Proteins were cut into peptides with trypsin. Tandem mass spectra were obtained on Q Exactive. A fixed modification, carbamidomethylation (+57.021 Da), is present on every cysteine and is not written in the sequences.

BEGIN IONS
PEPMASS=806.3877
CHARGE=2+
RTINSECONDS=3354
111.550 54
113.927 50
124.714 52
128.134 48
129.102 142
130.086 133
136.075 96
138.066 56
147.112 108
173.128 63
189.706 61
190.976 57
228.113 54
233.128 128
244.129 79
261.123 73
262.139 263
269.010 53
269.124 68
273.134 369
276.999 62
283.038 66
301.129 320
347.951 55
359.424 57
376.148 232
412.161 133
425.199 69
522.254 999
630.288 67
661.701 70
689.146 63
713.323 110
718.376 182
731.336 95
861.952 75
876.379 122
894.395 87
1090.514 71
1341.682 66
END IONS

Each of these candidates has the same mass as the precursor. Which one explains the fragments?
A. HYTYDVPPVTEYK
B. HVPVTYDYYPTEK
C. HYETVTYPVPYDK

The answer is C. Ion matches (b and y): 3 for A, 1 for B and 10 for C.

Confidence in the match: almost certain
Labelled peaks: 129.102 y1-18, 130.086 y1-17, 136.075 Imm-Y, 147.112 y1, 233.128 internal YP-28, 244.129 y2-18, 261.123 internal YP, 262.139 y2, 273.134 a2, 301.129 b2, 376.148 internal PYD, 412.161 b3-18, 425.199 y3, 522.254 y4, 630.288 b5, 713.323 b6-18, 718.376 y6, 731.336 b6, 876.379 b7-18, 894.395 b7, 1090.514 b9